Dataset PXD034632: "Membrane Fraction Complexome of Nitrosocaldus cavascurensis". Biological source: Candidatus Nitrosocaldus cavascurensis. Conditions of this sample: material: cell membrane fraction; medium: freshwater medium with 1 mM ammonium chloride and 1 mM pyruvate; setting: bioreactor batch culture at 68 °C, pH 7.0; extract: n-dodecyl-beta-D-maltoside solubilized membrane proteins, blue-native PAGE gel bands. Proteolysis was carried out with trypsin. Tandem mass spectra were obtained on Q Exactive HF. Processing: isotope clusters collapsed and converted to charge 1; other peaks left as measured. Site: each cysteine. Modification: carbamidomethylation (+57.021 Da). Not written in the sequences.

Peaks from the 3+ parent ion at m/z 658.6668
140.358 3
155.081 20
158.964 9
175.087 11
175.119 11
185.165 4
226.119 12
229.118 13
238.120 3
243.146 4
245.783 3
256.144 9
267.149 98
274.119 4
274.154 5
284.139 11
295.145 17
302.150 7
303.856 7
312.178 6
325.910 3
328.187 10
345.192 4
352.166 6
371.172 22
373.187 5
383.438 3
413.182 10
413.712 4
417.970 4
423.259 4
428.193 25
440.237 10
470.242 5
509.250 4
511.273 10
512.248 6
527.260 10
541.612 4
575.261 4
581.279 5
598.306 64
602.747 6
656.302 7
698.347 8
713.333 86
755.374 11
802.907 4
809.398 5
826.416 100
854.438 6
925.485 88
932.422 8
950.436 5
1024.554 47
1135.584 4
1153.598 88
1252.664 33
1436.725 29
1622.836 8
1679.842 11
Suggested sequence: FFGPAW(+15.99)VEVVIDSAQHR
Confidence: uncertain, 60%
Other contenders: FFGP(+15.99)AWVEVVIDSAQHR - outside chance, 15%; something else - outside chance, 25%
Measured neutral mass: 1972.979 Da
Fragment matches (first sequence): 175.119 (y1 +R); 312.178 (y2 +H); 440.237 (y3 +Q); 511.273 (y4 +A); 598.306 (y5 +S); 713.333 (y6 +D); 826.416 (y7 +I); 413.712 (y7^2); 925.485 (y8 +V); 1024.554 (y9 +V); 1153.598 (y10 +E); 1252.664 (y11 +V); 1622.836 (y14 +PAW(+15.99)); 541.612 (y14^3); 1679.842 (y15 +G); 295.145 (b2 +FF); 352.166 (b3 +G); 950.436 (b8); 581.279 (y5-NH3); 809.398 (y7-NH3); 1135.584 (y10-H2O); 1436.725 (y12-H2O); 802.907 (y14-H2O^2); 932.422 (b8-H2O); 267.149 (a2); 155.081 (internal GP); 226.119 (internal GPA); 229.118 (internal VE); 274.119 (internal AW(+15.99)); 274.154 (internal W(+15.99)V-CO); 302.150 (internal W(+15.99)V); 328.187 (internal VEV); 371.172 (internal PAW(+15.99)); 373.187 (internal AW(+15.99)V); 428.193 (internal GPAW(+15.99)); 470.242 (internal PAW(+15.99)V); 698.347 (internal PAW(+15.99)VEV)